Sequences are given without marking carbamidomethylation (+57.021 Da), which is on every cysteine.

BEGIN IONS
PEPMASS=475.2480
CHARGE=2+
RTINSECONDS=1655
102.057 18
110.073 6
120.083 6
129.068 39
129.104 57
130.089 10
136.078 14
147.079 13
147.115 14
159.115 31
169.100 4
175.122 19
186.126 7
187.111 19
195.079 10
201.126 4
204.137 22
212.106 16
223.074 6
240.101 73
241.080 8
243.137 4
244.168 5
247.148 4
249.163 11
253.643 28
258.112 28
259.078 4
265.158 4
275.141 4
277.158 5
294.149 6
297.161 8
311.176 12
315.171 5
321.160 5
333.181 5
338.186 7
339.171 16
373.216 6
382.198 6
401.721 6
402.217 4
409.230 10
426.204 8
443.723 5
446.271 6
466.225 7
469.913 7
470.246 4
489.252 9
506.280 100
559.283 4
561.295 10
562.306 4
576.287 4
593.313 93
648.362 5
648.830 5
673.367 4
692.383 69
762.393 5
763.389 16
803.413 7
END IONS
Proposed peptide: EQVSPAYR
Probability: 99%
Not ruled out: none found
Monoisotopic mass: 948.4665 Da | Precursor mass error: +15.7 ppm | Share of listed intensity explained: 60% | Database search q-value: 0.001 | Measured neutral mass: 948.481 Da
Interpreted peaks:
102.06,a(1)
136.08,Y immonium
159.12,int(VS-CO)
169.10,int(PA)
175.12,y(1)
187.11,int(VS)
240.10,b(2)-H2O
253.64,y(4)²⁺
258.11,b(2)
297.16,y(5)²⁺
315.17,int(QVS)
321.16,y(2)-NH3
338.19,y(2)
339.17,b(3)-H2O
401.72,y(7)-H2O²⁺
409.23,y(3)
426.20,b(4)-H2O
489.25,y(4)-NH3
506.28,y(4)
576.29,y(5)-NH3
593.31,y(5)
692.38,y(6)
803.41,y(7)-NH3

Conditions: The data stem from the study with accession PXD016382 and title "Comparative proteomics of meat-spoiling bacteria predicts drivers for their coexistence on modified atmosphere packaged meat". Sample details: material: bacterial cells; medium: meat simulation medium; time: exponential growth phase. The digesting enzyme was trypsin. Spectra were acquired by HCD fragmentation; the instrument was Q Exactive HF-X.